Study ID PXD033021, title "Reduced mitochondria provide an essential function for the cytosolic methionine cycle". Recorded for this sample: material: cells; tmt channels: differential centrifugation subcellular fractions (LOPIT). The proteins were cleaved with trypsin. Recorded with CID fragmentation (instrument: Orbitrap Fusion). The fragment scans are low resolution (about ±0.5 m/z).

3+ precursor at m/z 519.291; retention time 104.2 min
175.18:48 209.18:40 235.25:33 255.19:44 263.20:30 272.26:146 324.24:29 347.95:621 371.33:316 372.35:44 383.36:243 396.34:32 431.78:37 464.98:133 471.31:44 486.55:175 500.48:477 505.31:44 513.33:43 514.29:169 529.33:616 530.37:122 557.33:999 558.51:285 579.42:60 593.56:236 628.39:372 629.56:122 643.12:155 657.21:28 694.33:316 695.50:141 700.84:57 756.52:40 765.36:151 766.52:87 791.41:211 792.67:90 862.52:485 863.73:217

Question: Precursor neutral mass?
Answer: First m/z − 1.00728, then × 3: 1554.851 Da.

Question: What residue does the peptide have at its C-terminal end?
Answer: R, arginine.

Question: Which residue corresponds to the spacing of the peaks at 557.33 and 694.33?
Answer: The difference is 137.00, which corresponds to histidine (H), residue mass 137.06.

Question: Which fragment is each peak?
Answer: 175.18 (y1) | 272.26 (y2) | 371.33 (y3) | 557.33 (y4) | 694.33 (y5) | 347.95 (y5++) | 765.36 (y6) | 383.36 (y6++) | 464.98 (y7++) | 514.29 (y8++) | 529.33 (b3) | 628.39 (b4) | 791.41 (b5) | 862.52 (b6) | 431.78 (b6++) | 500.48 (b7++) | 593.56 (b8++) | 643.12 (b9++) | 255.19 (y2-NH3) | 505.31 (y8-H2O++) | 513.33 (p-H2O+++) | 372.35 (y3 isotope) | 530.37 (b3 isotope) | 558.51 (y4 isotope) | 629.56 (b4 isotope) | 695.50 (y5 isotope) | 766.52 (y6 isotope)

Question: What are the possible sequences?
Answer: (tmt)-LADVYAHWVPR
Chance of being right: 0.99
Other possibilities: none in contention

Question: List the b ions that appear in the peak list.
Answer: b3, b4, b5, b6, b7, b8 and b9.